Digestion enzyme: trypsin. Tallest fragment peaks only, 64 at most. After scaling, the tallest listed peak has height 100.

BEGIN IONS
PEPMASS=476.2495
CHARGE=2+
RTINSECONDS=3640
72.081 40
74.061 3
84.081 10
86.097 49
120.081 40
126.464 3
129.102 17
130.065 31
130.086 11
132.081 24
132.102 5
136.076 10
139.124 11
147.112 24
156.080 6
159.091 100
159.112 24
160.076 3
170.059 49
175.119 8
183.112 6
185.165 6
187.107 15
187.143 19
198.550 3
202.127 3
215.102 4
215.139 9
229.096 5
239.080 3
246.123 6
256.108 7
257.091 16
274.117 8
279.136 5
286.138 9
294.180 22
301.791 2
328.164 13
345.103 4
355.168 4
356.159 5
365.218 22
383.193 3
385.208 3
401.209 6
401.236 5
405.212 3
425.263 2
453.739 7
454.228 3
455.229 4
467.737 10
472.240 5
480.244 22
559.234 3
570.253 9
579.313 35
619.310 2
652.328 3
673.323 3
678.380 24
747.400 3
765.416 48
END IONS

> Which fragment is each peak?
147.112 is y1 +K | 294.180 is y2 +F | 365.218 is y3 +A | 480.244 is y4 +D | 579.313 is y5 +V | 678.380 is y6 +V | 765.416 is y7 +S | 274.117 is b2 +WS | 129.102 is y1-H2O | 130.086 is y1-NH3 | 747.400 is y7-H2O | 256.108 is b2-H2O | 246.123 is a2 | 467.737 is p-NH3(2+) | 159.112 is int. SV-CO | 187.107 is int. SV | 215.102 is int. VD | 286.138 is int. VDA | 385.208 is int. VVDA | 72.081 is imm(V) | 84.081 is imm(K-NH3) | 120.081 is imm(F) | 159.091 is imm(W)

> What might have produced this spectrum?
WSVVDAFK 0.99

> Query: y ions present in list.
y1, y2, y3, y4, y5, y6 and y7.

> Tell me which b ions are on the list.
b2.